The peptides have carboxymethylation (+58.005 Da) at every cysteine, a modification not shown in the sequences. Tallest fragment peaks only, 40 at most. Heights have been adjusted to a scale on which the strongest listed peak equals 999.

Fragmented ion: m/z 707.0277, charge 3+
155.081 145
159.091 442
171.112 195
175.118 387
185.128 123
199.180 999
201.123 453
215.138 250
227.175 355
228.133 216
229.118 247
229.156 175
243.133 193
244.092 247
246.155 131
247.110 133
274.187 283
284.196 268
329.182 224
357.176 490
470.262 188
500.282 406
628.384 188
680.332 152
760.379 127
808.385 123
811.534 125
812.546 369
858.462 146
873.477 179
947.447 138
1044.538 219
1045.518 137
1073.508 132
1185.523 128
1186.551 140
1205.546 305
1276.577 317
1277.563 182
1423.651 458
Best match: ILGADLIFACGETEKPEVR (near certain, 99%)
PTMs: only the fixed ones
Elemental formula: C93H151N23O31S
Intensity explained: 59%
Bonds covered: 11 of 18
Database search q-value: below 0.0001
Species: Callithrix jacchus
Observed mass: 2118.061 Da
Stretches of unproven order: A4-D5, G11-E12, T13-K15, P16-E17
Marked peaks:
199.180: a2
357.176: int(LGAD)
1423.651: y12
201.123: int(DL-CO)
500.282: y4
175.118: y1
227.175: b2
1276.577: y11
1205.546: y10
274.187: y2
284.196: b3
229.118: int(DL)
244.092: int(GAD)
1044.538: y9
171.112: int(LG)
470.262: b5
858.462: y7

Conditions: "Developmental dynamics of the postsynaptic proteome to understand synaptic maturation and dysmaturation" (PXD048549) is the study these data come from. The study covers Callithrix jacchus and Mus musculus. Sample details: health: normal; time: adult; extract: postsynaptic density fraction. Digested with trypsin. Measured on Q Exactive HF-X (HCD).